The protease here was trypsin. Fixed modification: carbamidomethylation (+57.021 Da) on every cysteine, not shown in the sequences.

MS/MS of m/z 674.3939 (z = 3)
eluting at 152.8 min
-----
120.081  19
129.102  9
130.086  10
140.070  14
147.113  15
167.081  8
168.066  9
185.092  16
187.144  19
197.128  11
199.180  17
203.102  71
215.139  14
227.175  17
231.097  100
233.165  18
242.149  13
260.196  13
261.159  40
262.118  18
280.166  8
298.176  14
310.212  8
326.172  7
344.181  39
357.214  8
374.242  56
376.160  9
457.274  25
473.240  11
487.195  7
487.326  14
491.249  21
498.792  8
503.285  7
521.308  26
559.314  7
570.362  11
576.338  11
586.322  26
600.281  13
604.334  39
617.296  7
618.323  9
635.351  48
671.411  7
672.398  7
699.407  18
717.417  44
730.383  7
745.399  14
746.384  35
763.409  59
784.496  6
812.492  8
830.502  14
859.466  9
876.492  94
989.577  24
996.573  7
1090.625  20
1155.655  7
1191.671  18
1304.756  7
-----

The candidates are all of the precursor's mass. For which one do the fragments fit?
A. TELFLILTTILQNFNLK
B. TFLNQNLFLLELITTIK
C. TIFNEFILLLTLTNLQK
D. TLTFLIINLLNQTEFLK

A

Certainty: near certain, 99%
Peak labels: [(120.081, "immonium F"), (129.102, "y1-H2O"), (130.086, "y1-NH3"), (147.113, "y1"), (187.144, "internal-LT-CO"), (197.128, "internal-LT-H2O"), (199.180, "internal-LI-CO"), (203.102, "a2"), (215.139, "internal-LT"), (227.175, "internal-LI"), (231.097, "b2"), (242.149, "internal-LQ"), (260.196, "y2"), (261.159, "y4²⁺"), (262.118, "internal-NF"), (326.172, "b3-H2O"), (344.181, "b3"), (357.214, "y3-NH3"), (374.242, "y3"), (376.160, "internal-NFN"), (473.240, "b4-H2O"), (487.326, "internal-LFLI"), (491.249, "b4"), (503.285, "internal-ELFL"), (521.308, "y4"), (576.338, "a5"), (586.322, "b5-H2O"), (604.334, "b5"), (618.323, "y5-NH3"), (635.351, "y5"), (699.407, "b6-H2O"), (717.417, "b6"), (746.384, "y6-NH3"), (763.409, "y6"), (812.492, "b7-H2O"), (830.502, "b7"), (859.466, "y7-NH3"), (876.492, "y7"), (989.577, "y8"), (1090.625, "y9"), (1191.671, "y10"), (1304.756, "y11")]